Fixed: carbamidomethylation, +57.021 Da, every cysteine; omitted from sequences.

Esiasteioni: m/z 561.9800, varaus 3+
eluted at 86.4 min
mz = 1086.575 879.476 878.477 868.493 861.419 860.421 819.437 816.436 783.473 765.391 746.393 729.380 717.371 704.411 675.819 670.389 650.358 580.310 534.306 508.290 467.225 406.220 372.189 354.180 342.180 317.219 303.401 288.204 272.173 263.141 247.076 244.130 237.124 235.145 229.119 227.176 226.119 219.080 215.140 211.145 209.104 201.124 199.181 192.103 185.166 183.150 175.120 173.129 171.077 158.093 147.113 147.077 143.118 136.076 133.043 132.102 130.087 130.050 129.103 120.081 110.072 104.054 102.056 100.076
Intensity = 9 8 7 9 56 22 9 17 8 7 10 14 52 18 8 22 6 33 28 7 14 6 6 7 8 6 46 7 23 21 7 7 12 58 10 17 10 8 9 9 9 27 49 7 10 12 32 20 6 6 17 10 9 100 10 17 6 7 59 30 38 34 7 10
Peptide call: LLGDKAGNVVHLYER
ID confidence: very strong, 99%
PTMs: none; Precursor error: +4.6 ppm; Intensity explained: 35%; Backbone bonds with an ion: 7 of 14; Neutral mass: 1682.918 Da; Specificity: one end was not made by the enzyme; Residues whose order the peaks leave open: G3-A6, G7-V9, Y13-E14
Labelled peaks:
Y immonium: 136.076
y5: 717.371
a2: 199.181
H immonium: 110.072
y4: 580.310
y1: 175.120
b2: 227.176
y6: 816.436
y13++: 729.380
y3: 467.225
b9: 868.493
y9: 1086.575
internal AGNV: 342.180
E immonium: 102.056
y1-NH3: 158.093
internal GDKA: 372.189

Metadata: The sample is from Drosophila melanogaster. Cleaved with trypsin. Dissociation method: HCD.